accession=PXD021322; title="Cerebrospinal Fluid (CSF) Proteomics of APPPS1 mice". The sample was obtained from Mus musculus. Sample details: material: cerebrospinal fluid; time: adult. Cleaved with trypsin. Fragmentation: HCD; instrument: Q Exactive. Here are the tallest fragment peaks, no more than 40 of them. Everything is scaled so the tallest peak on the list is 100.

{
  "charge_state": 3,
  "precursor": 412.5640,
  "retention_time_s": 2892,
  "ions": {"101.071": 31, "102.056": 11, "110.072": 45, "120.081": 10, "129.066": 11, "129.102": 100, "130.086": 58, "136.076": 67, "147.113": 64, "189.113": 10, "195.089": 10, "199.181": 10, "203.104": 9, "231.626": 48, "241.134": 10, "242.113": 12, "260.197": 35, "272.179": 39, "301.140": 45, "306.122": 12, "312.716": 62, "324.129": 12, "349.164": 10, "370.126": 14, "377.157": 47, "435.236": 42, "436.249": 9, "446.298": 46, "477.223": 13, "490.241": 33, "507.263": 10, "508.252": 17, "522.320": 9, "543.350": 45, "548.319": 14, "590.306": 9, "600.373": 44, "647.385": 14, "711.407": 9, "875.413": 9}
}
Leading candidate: EGHALQGPSVLK - 99%
Modifications: none
Formula: C54H90N16O17
Precursor mass error: +2.6 ppm
Backbone bonds with an ion: 7 of 11
Protein match: Sushi, von Willebrand factor type A, EGF and pentraxin domain-containing protein 1 (Svep1, A2AVA0)
Residues: 2350-2361
Protein's organism: Mus musculus
Order not shown by the fragments: E1-H3, A4-L5, S9-V10
Peak labels: Q immonium (101.07), a1 (102.06), H immonium (110.07), y1-H2O (129.10), y1-NH3 (130.09), y1 (147.11), int. GH (195.09), int. GPS (242.11), y2 (260.20), y5²⁺ (272.18), b3-H2O (306.12), b3 (324.13), b4-H2O (377.16), y4 (446.30), b5-H2O (490.24), b5 (508.25), y5 (543.35), y6 (600.37), y7-NH3 (711.41)